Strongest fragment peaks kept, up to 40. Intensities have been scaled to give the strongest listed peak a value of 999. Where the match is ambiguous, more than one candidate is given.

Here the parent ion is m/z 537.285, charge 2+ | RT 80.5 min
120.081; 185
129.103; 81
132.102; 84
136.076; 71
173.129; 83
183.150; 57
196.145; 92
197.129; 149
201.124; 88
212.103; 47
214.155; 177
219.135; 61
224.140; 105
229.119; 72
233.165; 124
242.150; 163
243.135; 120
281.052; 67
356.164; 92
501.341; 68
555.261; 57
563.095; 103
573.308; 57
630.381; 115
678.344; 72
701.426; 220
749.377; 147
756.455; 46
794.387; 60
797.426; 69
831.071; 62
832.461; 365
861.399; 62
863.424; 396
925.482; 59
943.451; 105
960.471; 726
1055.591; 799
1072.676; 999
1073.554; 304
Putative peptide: LPNAMRMQL
How sure: 0.99
Backbone bonds with an ion: 5 of 8 | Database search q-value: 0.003 | Source protein: Unconventional myosin-VIIb (MYO7B, Q6PIF6) | Residues: 708-716 | Species: Homo sapiens | Neutral mass: 1072.555 Da | Order not shown by the fragments: M5-Q8
What each peak is: [(132.102, "y1 +L"), (678.344, "y5"), (749.377, "y6 +A"), (863.424, "y7 +N"), (960.471, "y8 +P"), (242.150, "y2-H2O"), (243.135, "y2-NH3"), (943.451, "y8-NH3"), (183.150, "a2"), (1073.554, "precursor")]

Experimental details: This sample is of Homo sapiens origin. No protease digestion was performed before the peptides were measured. MS used: Orbitrap Ascend.